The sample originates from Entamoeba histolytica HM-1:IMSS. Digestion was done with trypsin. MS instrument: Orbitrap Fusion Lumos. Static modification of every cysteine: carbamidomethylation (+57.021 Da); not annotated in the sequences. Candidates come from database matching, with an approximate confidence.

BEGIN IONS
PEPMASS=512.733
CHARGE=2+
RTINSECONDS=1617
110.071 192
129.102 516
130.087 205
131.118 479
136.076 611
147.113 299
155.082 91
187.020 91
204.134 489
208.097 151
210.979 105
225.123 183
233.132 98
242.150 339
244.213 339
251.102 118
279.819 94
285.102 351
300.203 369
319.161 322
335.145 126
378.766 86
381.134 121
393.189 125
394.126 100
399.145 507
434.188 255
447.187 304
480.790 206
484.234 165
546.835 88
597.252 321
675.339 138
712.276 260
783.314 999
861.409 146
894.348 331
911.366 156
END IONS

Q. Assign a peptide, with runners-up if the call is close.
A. IQADYDDGK, 99%

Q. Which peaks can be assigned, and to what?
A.
129.102 → y1-H2O+
130.087 → y1-NH3+
136.076 → Imm-Y
147.113 → y1+
204.134 → y2+
225.123 → b2-NH3+
242.150 → b2+
319.161 → y3+
394.126 → internal-DYD
434.188 → y4+
447.187 → y8-H2O++
597.252 → y5+
712.276 → y6+
783.314 → y7+
894.348 → y8-NH3+
911.366 → y8+

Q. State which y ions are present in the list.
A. y1, y2, y3, y4, y5, y6, y7 and y8.

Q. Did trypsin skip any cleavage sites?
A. The peptide contains none.

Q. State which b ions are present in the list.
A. b2.